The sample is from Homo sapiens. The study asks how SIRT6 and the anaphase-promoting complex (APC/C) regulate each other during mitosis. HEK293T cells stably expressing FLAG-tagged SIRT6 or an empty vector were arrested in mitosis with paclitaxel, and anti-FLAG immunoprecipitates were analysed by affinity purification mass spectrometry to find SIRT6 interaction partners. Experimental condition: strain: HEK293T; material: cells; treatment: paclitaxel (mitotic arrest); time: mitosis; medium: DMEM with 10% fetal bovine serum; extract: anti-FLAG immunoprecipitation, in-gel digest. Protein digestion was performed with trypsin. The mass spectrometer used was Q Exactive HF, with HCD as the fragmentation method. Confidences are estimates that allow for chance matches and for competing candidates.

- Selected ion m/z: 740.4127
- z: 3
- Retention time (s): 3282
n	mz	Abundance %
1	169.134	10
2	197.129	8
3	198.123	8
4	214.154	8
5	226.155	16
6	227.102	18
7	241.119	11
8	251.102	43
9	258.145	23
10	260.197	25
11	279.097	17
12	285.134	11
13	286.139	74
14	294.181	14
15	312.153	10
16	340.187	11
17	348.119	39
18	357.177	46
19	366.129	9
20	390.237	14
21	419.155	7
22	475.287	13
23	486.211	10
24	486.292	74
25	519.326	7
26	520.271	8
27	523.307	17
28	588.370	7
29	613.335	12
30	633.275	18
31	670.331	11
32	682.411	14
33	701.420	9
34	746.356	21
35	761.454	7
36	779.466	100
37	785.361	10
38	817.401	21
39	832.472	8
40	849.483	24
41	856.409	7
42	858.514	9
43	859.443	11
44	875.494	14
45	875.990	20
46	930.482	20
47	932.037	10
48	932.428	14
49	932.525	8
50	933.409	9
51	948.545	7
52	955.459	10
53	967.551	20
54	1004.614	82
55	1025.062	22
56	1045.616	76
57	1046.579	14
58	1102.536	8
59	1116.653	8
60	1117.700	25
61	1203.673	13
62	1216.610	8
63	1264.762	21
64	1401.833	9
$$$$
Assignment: [Carbamidomethyl]-LDALSNFHFIPKPPVPEIK (confidence 80%); none of these (confidence 20%)
Neutral mass: 2218.216 Da
Interpreted peaks: 169.134 PV-28 internal, 197.129 PV internal, 226.155 PK internal, 227.102 PE internal, 258.145 a2, 260.197 y2, 285.134 FH internal, 286.139 b2, 294.181 PPV internal, 340.187 PEI internal, 357.177 b3, 390.237 y7(2+), 486.211 SNFH internal, 486.292 y4, 519.326 PKPPV internal, 682.411 y6, 701.420 y12(2+), 761.454 y7-18, 779.466 y7, 875.494 y15(2+), 875.990 y15(2+) iso1, 932.037 y16(2+), 955.459 b8, 967.551 y17(2+), 1004.614 y9, 1025.062 y18(2+), 1102.536 b9, 1117.700 y10, 1264.762 y11, 1401.833 y12